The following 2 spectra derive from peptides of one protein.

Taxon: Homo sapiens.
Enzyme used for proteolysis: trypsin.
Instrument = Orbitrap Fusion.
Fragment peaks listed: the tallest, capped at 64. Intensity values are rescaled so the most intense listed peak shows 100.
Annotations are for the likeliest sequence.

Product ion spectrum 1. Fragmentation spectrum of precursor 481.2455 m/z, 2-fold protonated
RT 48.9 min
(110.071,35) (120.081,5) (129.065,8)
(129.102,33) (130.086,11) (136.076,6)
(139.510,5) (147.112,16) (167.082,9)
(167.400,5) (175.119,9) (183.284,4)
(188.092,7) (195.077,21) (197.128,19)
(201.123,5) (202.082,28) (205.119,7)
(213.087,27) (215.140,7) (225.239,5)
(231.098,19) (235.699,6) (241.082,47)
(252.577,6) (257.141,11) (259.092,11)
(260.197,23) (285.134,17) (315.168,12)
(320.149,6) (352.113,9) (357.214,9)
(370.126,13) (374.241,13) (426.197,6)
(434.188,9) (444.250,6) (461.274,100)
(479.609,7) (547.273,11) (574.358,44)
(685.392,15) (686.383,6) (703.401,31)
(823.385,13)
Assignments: y(1)+ at 147.112, y(2)+ at 260.197, y(3)+ at 374.241, y(4)+ at 461.274, y(5)+ at 574.358, y(6)+ at 703.401, b(2)+ at 259.092, y(1)-H2O+ at 129.102, y(1)-NH3+ at 130.086, y(3)-NH3+ at 357.214, y(4)-NH3+ at 444.250, y(6)-H2O+ at 685.392, b(2)-H2O+ at 241.082, b(3)-H2O+ at 370.126, a(2)+ at 231.098, internal-IS at 201.123, internal-SN at 202.082, internal-ISN at 315.168
Peptide: EEEISNLK
Estimated confidence: 99%
Alternative assignments: none in contention

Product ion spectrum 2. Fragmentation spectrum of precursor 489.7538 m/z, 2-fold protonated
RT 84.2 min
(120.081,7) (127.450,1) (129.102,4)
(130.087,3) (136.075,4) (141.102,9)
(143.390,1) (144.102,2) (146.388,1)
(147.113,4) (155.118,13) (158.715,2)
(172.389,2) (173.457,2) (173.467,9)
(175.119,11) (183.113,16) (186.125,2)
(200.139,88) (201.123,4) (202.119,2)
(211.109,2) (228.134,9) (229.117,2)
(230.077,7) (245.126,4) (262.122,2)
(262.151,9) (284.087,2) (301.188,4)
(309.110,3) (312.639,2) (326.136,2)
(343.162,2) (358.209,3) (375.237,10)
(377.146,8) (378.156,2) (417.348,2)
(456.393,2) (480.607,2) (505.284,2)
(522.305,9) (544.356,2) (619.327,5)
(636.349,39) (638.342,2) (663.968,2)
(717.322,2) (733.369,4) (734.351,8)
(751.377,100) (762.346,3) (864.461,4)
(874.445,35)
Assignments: y(1)+ at 175.119, y(2)+ at 262.151, y(3)+ at 375.237, y(4)+ at 522.305, y(5)+ at 636.349, y(6)+ at 751.377, y(7)+ at 864.461, b(2)+ at 228.134, b(3)+ at 343.162, y(2)-NH3+ at 245.126, y(3)-NH3+ at 358.209, y(4)-NH3+ at 505.284, y(5)-NH3+ at 619.327, y(6)-H2O+ at 733.369, y(6)-NH3+ at 734.351, b(2)-NH3+ at 211.109, b(3)-NH3+ at 326.136, a(2)+ at 200.139, internal-LS-H2O at 183.113, internal-LS at 201.123, internal-ID at 229.117, internal-DN at 230.077, internal-DNF at 377.146, imm F at 120.081
Peptide: NIDNFLSR
Estimated confidence: 99%
Alternative assignments: none in contention

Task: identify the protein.
Rho-associated protein kinase 1 (ROCK1, Q13464).

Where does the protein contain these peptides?
NIDNFLSR (51-58), EEEISNLK (978-985).

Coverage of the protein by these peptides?
16 of 1354 residues, which is 1%.